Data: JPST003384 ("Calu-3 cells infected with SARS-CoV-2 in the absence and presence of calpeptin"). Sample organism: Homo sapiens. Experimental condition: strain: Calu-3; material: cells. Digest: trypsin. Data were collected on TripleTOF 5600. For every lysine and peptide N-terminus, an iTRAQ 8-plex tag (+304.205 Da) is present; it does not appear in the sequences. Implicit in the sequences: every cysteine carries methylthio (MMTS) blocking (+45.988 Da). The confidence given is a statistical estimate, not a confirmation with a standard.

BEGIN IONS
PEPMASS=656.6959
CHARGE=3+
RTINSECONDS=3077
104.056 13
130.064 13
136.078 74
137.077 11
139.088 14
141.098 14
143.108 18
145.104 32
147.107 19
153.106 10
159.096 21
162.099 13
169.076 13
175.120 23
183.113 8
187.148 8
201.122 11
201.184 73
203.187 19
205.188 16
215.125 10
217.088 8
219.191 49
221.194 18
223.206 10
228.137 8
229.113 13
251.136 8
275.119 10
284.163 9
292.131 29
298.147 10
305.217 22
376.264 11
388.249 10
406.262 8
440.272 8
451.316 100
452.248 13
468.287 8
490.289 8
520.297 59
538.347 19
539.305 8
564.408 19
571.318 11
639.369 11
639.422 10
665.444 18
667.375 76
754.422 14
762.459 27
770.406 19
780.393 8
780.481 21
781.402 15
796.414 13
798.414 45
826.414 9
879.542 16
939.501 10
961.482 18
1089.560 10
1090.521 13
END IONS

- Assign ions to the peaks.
  y1 at 451.32, y2 at 564.41, y3 at 665.44, y4 at 780.48, y5 at 879.54, y5++ at 440.27, b1 at 406.26, b2 at 520.30, b3 at 667.38, b4 at 798.41, b5 at 961.48, y4-H2O at 762.46, b4-H2O at 780.39, a3 at 639.37, int. QV at 228.14, int. YQ at 292.13, imm(Y) at 136.08

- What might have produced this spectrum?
  TNFMYQVDTLK
Confidence in the match: 99%
Could also be: nothing close

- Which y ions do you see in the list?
  y1, y2, y3, y4 and y5.

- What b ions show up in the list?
  b1, b2, b3, b4 and b5.